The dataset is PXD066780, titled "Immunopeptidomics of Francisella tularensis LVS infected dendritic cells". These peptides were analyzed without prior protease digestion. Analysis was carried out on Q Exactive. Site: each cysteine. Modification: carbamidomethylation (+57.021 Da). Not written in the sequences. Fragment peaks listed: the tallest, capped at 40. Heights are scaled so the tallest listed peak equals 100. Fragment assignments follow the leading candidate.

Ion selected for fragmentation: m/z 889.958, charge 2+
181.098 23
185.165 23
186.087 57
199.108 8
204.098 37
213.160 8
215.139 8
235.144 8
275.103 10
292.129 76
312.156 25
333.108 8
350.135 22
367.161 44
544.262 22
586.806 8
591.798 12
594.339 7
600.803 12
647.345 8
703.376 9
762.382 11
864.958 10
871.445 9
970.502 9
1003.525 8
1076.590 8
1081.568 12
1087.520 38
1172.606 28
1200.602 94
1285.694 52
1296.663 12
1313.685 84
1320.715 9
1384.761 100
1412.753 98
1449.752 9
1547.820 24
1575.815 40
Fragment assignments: y2 at 204.098 | y3 at 367.161 | y12 at 1320.715 | y13 at 1449.752 | b6 at 762.382 | b10 at 1087.520 | b10++ at 544.262 | b11 at 1200.602 | b11++ at 600.803 | b12 at 1313.685 | b13 at 1412.753 | b14 at 1575.815 | y2-H2O at 186.087 | y3-NH3 at 350.135 | b3-H2O at 312.156 | b11-H2O++ at 591.798 | b12-NH3 at 1296.663 | a11 at 1172.606 | a12 at 1285.694 | a13 at 1384.761 | a14 at 1547.820 | int. LV-CO at 185.165 | int. LV at 213.160 | int. TI at 215.139 | int. YQ at 292.129
Call: DTIEFRGPNGLLVYQG
How sure: almost certain
Calculated monoisotopic mass: 1777.8999 Da
Intensity explained: 87%
Protein: NADH-cytochrome b5 reductase 3 (Cyb5r3, Q9DCN2)
Position in protein: 138-153
Organism: Mus musculus
Measured neutral mass: 1777.901 Da
Order not fixed by the main ion series: D1-I3, F5-R6, G7-G10, Q15-G16